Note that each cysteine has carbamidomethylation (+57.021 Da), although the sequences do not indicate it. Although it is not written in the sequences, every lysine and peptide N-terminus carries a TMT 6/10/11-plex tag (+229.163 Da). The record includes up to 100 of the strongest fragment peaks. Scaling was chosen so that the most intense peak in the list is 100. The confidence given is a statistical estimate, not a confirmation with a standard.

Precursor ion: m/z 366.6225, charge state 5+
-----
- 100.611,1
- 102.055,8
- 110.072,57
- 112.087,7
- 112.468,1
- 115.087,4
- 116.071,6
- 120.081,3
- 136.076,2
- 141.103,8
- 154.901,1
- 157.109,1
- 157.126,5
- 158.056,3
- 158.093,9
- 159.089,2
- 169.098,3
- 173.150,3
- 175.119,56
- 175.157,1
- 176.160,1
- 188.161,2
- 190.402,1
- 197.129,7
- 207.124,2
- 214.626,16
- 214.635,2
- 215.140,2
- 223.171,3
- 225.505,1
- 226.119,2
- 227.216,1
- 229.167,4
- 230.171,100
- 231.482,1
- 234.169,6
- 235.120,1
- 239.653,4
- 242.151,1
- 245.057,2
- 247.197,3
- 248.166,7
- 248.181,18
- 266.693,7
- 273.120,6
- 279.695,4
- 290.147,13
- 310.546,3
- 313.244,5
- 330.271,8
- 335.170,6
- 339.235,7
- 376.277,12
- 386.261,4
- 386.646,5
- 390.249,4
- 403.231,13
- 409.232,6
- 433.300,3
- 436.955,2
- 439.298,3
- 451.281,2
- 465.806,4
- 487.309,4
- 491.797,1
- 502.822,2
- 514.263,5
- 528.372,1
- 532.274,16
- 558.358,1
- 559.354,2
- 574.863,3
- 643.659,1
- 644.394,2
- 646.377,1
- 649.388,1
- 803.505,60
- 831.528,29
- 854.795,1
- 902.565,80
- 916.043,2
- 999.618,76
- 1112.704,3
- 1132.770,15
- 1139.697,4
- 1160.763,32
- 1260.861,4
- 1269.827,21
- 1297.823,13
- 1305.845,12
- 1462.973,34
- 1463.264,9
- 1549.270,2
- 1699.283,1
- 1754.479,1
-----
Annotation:
* 230.171 = cleaved tag
* 803.505 = b3
* 110.072 = Imm-H
* 175.119 = y1
* 1160.763 = b4
* 1269.827 = a5
* 532.274 = y4
* 1132.770 = a4
* 403.231 = y3
* 1297.823 = b5
* 290.147 = y2
* 158.093 = y1-NH3
* 102.055 = Imm-E
* 112.087 = Imm-R-NH3
* 335.170 = y5++
* 273.120 = y2-NH3
* 514.263 = y4-H2O
* 157.109 = y1-H2O
First choice: TKDKHEIDR
Posterior probability: 99%
Next best: none in contention
Modifications: only the fixed ones | Precursor neutral mass: 1828.076 Da

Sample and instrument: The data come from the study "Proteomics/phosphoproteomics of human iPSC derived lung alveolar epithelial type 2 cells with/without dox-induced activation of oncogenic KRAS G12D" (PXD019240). Sampled organism(s): Homo sapiens. Conditions of this sample: strain: iPSC line with NKX2-1 GFP and SFTPC tdTomato reporters; material: iPSC-derived alveolar epithelial type 2 cells; genotype: doxycycline-inducible KRAS G12D in AAVS1; extract: whole proteome; tmt mix: doxycycline vs vehicle. Protein digestion was performed with trypsin. The experiment used Q Exactive HF-X as its mass spectrometer. Multiply charged fragments may be listed at their singly charged m/z, since the data were charge-deconvoluted.